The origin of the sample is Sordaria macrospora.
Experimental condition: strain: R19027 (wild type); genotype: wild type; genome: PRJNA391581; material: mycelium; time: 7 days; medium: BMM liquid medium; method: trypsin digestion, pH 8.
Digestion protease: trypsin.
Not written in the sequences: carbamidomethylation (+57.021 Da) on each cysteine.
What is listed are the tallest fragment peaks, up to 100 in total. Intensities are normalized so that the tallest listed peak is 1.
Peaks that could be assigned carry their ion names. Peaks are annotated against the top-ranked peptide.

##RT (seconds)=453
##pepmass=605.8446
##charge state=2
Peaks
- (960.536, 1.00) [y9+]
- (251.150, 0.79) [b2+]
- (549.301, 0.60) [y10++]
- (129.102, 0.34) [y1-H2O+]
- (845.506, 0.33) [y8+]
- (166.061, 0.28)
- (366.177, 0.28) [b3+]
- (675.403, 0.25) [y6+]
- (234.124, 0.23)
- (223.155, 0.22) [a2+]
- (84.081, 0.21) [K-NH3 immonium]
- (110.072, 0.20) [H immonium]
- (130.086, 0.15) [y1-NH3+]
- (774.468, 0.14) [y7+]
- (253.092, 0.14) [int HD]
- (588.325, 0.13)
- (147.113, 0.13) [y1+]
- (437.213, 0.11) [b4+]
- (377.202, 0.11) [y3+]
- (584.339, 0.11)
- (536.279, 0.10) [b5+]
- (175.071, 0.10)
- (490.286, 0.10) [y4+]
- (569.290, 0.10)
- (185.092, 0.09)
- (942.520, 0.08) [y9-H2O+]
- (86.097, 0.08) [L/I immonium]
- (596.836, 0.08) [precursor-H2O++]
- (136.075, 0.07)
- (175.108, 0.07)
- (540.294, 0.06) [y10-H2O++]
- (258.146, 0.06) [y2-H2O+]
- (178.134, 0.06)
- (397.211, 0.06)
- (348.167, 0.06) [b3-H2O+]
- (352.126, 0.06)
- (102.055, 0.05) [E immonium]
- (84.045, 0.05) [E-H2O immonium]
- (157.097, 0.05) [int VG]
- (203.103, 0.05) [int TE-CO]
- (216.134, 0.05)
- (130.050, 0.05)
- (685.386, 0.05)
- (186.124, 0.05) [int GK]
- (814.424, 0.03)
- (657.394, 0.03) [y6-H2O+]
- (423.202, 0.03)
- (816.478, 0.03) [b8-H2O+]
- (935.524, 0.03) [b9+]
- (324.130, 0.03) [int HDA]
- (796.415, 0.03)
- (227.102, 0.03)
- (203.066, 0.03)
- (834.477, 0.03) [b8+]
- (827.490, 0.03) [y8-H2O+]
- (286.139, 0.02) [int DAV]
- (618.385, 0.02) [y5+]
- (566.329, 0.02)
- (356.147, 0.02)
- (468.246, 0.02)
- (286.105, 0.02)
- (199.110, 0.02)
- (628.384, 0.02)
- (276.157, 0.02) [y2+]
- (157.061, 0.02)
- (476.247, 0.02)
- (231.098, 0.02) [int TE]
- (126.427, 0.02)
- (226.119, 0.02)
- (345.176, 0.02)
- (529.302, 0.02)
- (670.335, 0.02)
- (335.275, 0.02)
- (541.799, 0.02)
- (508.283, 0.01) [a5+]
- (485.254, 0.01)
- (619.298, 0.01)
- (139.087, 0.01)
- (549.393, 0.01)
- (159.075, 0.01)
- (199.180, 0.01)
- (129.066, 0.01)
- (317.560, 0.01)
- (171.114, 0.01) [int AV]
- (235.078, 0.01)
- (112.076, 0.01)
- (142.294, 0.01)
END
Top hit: LHDAVGKLTEK [0.99]
PTMs: none | Precursor error: +2.4 ppm | Explained intensity: 75% | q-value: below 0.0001 | Precursor neutral mass: 1209.675 Da | Residues the ladder does not order: none